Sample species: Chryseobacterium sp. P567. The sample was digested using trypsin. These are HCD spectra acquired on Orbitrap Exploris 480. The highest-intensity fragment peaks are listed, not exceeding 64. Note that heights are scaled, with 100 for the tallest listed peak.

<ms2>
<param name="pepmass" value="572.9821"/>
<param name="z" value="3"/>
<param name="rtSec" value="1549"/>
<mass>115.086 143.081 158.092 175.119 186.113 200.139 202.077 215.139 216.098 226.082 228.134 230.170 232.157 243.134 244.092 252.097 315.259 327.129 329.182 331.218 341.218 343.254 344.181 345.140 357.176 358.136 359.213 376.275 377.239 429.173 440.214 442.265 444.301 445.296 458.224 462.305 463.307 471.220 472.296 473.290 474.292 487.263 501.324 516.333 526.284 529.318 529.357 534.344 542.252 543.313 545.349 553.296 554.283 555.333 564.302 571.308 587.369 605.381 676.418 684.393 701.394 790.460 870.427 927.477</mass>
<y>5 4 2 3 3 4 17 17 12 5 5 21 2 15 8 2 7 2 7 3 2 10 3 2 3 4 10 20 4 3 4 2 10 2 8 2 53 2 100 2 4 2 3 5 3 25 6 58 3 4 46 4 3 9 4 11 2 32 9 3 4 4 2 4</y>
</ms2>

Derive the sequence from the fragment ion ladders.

For precursor m/z 572.9821 and charge 3+: neutral mass 1715.924 Da.

y series read C-terminus first; origin at water plus a proton (19.018):
y1 376.275: +357.257 = K(+229.16)
y2 463.307: +87.032 = S
y3 534.344: +71.037 = A
y4 605.381: +71.037 = A
y5 676.418: +71.037 = A
y6 790.460: +114.042 = N
From the last y ion to the whole peptide (MH+): 926.47 = a gap of unknown composition

In the b series, reading runs from the N-terminus and begins at a proton (1.007):
b2 243.134: +242.127 = a gap that fits E + L/I (order open)
b3 344.181: +101.047 = T
b4 458.224: +114.043 = N
b5 571.308: +113.084 = L/I
b6 684.393: +113.085 = L/I
b8 927.477: +243.084 = a gap that fits D + Q, or E + N, or G + W (order open)

What the steps support is [242.127]TNLL[243.084]NAAASK[TMT6plex]; they leave the rest open. L is written for L/I.

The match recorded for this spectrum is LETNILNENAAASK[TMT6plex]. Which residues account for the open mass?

242.127: LE, 242.127 by calculation
243.084: NE, 243.086 by calculation
The whole peptide comes to 1715.926 Da, against 1715.924 measured.

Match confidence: 99%
What each peak is: 115.086 (internal-AA-CO); 143.081 (internal-AA); 200.139 (internal-NI-CO); 215.139 (a2); 216.098 (internal-TN); 226.082 (internal-NE-H2O); 228.134 (internal-NI); 230.170 (whole tag); 232.157 (y2^2); 243.134 (b2); 244.092 (internal-NE); 327.129 (internal-ETN-H2O); 329.182 (internal-TNI); 341.218 (internal-NIL); 344.181 (b3); 345.140 (internal-ETN); 357.176 (internal-LNE); 358.136 (internal-NEN); 376.275 (y1); 429.173 (internal-NENA); 440.214 (b4-H2O); 442.265 (internal-TNIL); 445.296 (y2-H2O); 458.224 (b4); 463.307 (y2); 471.220 (internal-LNEN); 516.333 (y3-H2O); 534.344 (y3); 543.313 (a5); 553.296 (b5-H2O); 554.283 (b5-NH3); 571.308 (b5); 587.369 (y4-H2O); 605.381 (y4); 676.418 (y5); 684.393 (b6); 790.460 (y6); 927.477 (b8)